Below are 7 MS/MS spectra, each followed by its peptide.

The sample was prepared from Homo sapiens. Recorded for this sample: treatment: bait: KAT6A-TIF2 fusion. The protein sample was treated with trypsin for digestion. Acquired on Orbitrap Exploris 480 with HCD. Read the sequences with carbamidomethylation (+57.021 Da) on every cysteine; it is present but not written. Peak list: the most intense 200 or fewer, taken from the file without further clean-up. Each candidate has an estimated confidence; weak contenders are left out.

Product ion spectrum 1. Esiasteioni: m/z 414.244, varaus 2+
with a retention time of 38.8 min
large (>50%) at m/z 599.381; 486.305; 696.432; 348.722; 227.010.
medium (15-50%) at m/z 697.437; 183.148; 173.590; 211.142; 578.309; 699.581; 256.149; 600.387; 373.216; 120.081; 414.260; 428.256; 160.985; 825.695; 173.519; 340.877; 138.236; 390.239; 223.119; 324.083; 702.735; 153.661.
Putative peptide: MPLLTPR
How sure: secure, 99%
Elemental formula: C37H66N10O9S
Explained peaks:
- internal-PL-CO, 183.148
- internal-PL, 211.142
- y6++, 348.722
- y3, 373.216
- y4, 486.305
- y5, 599.381
- y5 iso1, 600.387
- y6, 696.432
- y6 iso1, 697.437

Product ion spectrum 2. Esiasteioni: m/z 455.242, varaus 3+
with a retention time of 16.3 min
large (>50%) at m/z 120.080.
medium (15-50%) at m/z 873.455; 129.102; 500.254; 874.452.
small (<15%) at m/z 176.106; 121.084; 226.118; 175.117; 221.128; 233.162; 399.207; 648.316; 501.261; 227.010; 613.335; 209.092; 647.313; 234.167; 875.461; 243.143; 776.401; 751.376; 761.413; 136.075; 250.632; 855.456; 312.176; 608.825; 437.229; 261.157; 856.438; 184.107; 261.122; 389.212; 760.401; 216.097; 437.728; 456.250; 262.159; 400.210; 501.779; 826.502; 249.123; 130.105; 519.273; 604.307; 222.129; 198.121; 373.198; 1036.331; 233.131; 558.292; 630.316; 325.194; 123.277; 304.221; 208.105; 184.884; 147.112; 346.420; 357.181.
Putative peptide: FTNKPYLTSHR
How sure: secure, 99%
Elemental formula: C62H94N18O17
Explained peaks:
- imm(F), 120.080
- imm(F) iso1, 121.084
- imm(Y), 136.075
- y1, 175.117
- internal-TN, 216.097
- a2, 221.128
- a2 iso1, 222.129
- internal-NK, 243.143
- b2, 249.123
- y4++, 250.632
- internal-PY, 261.122
- y2, 312.176
- y3, 399.207
- y3 iso1, 400.210
- y7++, 437.229
- y7++ iso1, 437.728
- y4, 500.254
- y4 iso1, 501.261
- y9++, 558.292
- y10++, 608.825
- y5, 613.335
- b6, 751.376
- y6, 776.401
- y7-H2O, 855.456
- y7-NH3, 856.438
- y7, 873.455
- y7 iso1, 874.452
- y7 iso2, 875.461

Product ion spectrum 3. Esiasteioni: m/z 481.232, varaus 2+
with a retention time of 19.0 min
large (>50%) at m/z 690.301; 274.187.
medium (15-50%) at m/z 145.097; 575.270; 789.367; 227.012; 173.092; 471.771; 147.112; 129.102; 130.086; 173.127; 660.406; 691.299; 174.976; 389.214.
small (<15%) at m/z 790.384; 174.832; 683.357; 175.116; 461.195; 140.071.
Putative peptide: ATVDADDVR
How sure: secure, 99%
Elemental formula: C38H64N12O17
Explained peaks:
- a2, 145.097
- b2, 173.092
- y1, 175.116
- y2, 274.187
- y3, 389.214
- y5, 575.270
- y6, 690.301
- y6 iso1, 691.299
- y7, 789.367

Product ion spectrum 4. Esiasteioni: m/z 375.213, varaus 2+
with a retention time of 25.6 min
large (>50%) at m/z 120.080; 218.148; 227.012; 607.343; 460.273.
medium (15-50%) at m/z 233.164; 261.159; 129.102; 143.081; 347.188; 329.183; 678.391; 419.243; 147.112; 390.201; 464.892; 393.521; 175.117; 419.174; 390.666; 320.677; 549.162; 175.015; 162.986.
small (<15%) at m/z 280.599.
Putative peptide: AAFLEAK
How sure: secure, 99%
Elemental formula: C35H56N8O10
Explained peaks:
- imm(F), 120.080
- y1-H2O, 129.102
- b2, 143.081
- y1, 147.112
- y2, 218.148
- internal-FL-CO, 233.164
- internal-FL, 261.159
- y3-H2O, 329.183
- y3, 347.188
- internal-FLE, 390.201
- y4, 460.273
- y5, 607.343

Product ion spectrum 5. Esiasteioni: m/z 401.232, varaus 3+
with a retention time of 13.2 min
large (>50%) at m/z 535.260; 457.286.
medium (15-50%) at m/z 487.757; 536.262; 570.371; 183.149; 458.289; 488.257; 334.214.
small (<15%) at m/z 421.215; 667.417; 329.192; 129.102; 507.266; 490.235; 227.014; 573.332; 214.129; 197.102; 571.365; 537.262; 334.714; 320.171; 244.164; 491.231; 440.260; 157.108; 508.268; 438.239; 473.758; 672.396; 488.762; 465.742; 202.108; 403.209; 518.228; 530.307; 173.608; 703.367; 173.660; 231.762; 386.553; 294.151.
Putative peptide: RYTNPIGRPK
How sure: secure, 99%
Elemental formula: C53H88N18O14
Explained peaks:
- y1-H2O, 129.102
- b3-H2O++, 202.108
- internal-GR, 214.129
- y2, 244.164
- b2, 320.171
- y6++, 334.214
- y6++ iso1, 334.714
- b3-H2O, 403.209
- b3, 421.215
- y4-NH3, 440.260
- y4, 457.286
- y4 iso1, 458.289
- a4, 507.266
- a4 iso1, 508.268
- b4-NH3, 518.228
- b4, 535.260
- b4 iso1, 536.262
- b4 iso2, 537.262
- y5, 570.371
- y6, 667.417

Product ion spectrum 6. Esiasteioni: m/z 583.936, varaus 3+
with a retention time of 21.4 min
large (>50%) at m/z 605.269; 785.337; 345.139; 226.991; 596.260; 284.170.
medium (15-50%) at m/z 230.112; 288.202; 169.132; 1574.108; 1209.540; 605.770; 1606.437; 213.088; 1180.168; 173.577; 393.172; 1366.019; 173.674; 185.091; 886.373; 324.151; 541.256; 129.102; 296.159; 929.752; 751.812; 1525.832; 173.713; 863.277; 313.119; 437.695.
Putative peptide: TQDPVPPETPSDSDHK
How sure: probable, 90%
Elemental formula: C73H112N20O30
Explained peaks:
- y1-H2O, 129.102
- internal-PS, 185.091
- b2-NH3, 213.088
- b2, 230.112
- y2, 284.170
- internal-PPE, 324.151
- b3, 345.139
- y7++, 393.172
- b5, 541.256
- y11-H2O++, 596.260
- y11++, 605.269
- y11++ iso1, 605.770
- y7, 785.337
- y11, 1209.540

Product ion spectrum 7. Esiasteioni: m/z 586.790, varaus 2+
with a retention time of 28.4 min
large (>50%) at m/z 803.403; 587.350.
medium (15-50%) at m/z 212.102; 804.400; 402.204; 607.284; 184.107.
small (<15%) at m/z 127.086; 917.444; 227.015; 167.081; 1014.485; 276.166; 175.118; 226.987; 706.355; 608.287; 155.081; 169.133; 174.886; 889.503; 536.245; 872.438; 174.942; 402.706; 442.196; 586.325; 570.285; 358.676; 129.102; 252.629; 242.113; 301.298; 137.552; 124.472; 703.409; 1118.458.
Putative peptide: ASPNPVAMETR
How sure: secure, 99%
Elemental formula: C48H81N15O17S
Explained peaks:
- y1, 175.118
- internal-PN-CO, 184.107
- internal-PN, 212.102
- y2, 276.166
- y7++, 402.204
- y7++ iso1, 402.706
- y4, 536.245
- y5, 607.284
- y5 iso1, 608.287
- y6, 706.355
- y7, 803.403
- y7 iso1, 804.400
- y8, 917.444
- y9, 1014.485